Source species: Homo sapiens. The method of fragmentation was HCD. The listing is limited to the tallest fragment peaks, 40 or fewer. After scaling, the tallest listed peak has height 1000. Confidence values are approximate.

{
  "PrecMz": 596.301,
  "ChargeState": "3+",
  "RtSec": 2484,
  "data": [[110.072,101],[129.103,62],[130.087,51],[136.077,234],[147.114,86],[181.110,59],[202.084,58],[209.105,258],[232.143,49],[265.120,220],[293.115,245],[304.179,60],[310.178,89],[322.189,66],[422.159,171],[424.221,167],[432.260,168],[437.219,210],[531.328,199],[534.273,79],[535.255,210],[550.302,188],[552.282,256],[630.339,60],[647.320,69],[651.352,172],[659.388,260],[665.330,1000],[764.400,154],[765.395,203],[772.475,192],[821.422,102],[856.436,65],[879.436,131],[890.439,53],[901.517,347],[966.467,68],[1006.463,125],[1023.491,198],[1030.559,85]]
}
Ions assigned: 665.330 = b6, 209.105 = b2, 552.282 = y4, 136.077 = imm. Y, 437.219 = b4, 535.255 = y4-NH3, 765.395 = y6, 1023.491 = y9, 550.302 = b5, 651.352 = y5, 424.221 = y3, 764.400 = b7, 879.436 = y7, 1006.463 = y9-NH3, 821.422 = b8, 110.072 = imm. H, 310.178 = y2, 147.114 = y1, 534.273 = y4-H2O, 647.320 = b6-H2O, 966.467 = y8, 322.189 = b3, 129.103 = y1-H2O, 304.179 = b3-H2O, 181.110 = a2, 202.084 = internal SN, 890.439 = b9-H2O, 130.087 = y1-NH3
Call: HALDLDVGSNNVQNYK
Confidence in the match: secure
Molecular formula: C76H119N23O27; Monoisotopic mass: 1785.8646 Da; Explained intensity: 69%; Bond coverage: 14 of 15; Species: Homo sapiens; Residues whose order the peaks leave open: H1-A2